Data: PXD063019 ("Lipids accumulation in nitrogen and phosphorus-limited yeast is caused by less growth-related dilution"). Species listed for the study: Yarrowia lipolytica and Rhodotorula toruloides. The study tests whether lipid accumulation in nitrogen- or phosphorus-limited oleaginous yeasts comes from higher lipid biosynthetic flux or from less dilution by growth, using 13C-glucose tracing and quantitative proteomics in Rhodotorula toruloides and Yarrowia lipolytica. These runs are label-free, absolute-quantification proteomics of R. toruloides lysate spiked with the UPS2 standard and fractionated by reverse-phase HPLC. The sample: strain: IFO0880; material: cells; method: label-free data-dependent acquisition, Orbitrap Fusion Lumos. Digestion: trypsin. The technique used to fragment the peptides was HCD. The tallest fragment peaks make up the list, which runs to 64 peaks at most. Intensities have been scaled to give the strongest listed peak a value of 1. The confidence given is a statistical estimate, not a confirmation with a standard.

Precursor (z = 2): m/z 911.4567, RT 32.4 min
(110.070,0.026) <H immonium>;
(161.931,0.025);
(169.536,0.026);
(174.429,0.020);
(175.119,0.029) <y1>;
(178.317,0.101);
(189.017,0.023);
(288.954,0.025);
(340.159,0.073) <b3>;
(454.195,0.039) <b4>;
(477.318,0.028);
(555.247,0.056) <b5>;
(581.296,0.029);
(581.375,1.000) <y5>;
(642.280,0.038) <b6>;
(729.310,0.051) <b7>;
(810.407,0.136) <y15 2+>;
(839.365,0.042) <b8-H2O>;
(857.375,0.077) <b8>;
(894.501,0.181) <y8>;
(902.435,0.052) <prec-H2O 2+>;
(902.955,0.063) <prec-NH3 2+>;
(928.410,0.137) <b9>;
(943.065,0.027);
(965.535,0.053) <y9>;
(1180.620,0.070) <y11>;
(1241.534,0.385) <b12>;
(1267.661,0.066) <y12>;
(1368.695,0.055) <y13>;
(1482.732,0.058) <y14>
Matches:
  TTHNTSSQAPTDPPLVR (confidence 99%)
Mods: none
Elemental formula: C76H124N24O28
Matched intensity: 90%
Cleavages seen: 10 of 16
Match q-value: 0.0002
Protein: GTP cyclohydrolase II (FGENESH: predicted gene_2.563, A0A0K3C9F8)
Neutral mass: 1820.899 Da
Residues whose order the peaks leave open: P10-D12, P13-V16